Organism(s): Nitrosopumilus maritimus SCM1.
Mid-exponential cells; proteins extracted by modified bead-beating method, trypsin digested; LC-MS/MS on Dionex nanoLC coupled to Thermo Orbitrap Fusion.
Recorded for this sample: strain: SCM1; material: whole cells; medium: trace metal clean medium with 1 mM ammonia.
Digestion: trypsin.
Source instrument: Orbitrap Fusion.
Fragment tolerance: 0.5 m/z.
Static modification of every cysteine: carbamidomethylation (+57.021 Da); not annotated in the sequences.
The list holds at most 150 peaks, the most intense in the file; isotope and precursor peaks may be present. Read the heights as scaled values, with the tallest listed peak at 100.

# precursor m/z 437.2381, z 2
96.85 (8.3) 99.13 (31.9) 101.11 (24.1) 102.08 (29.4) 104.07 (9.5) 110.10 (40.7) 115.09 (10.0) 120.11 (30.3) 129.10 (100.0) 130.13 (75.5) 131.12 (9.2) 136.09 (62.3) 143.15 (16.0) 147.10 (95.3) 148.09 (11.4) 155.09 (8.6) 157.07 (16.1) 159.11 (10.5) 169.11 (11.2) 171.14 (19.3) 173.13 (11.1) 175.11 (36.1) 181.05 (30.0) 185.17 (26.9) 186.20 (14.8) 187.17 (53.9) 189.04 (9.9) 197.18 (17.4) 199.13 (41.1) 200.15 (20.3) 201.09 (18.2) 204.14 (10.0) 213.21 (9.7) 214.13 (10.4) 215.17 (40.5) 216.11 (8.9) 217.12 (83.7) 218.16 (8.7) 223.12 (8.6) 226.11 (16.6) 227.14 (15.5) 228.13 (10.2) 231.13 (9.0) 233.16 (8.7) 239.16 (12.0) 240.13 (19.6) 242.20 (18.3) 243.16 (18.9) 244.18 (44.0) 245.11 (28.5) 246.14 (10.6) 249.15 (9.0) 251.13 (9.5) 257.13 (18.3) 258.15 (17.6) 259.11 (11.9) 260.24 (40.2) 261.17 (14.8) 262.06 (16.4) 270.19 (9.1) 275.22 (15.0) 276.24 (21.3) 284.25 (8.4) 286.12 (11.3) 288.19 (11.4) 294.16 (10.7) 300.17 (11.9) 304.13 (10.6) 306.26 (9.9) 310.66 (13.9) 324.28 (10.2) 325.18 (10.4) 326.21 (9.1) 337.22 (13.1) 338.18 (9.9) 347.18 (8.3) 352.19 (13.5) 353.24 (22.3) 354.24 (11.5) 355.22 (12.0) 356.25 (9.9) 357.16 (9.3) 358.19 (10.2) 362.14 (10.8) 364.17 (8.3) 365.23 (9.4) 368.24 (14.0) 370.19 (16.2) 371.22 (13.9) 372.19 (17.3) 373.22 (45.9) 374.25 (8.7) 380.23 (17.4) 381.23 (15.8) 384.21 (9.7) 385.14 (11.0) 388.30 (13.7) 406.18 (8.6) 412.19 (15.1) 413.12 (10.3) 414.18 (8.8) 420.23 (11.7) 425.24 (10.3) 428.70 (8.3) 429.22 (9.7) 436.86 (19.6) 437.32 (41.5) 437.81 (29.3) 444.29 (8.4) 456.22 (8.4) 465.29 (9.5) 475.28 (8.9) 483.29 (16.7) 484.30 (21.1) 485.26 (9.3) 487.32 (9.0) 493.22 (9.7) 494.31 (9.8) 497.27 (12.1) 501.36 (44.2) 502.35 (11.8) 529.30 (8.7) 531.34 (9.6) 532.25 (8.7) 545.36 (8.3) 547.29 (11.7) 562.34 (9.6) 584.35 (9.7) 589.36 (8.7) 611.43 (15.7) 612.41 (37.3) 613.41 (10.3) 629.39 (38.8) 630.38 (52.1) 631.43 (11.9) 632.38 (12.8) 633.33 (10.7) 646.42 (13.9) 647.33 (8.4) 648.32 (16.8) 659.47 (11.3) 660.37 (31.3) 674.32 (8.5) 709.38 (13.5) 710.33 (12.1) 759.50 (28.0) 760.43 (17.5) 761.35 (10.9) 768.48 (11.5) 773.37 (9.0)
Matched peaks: 147.10 = y1 | 260.24 = y2 | 501.36 = y4 | 629.39 = y5 | 245.11 = b2 | 129.10 = y1-H2O | 709.38 = b6-H2O | 217.12 = a2 | 373.22 = y3 or b3 | 502.35 = y4 iso1
Proposed peptides:
1. DEQQLIK | 0.99
Modifications: none
Formula: C37H64N10O14
Calculated mass: 872.4603 Da
Mass error: +1.5 ppm
Share of listed intensity explained: 18%
Bonds covered: 4 of 6
Protein: Glutamine amidotransferase class-I (Nmar_1310, A9A2G7)
Residues: 65-71
Protein's organism: Nitrosopumilus maritimus
Stretches of unproven order: D1-E2, Q4-L5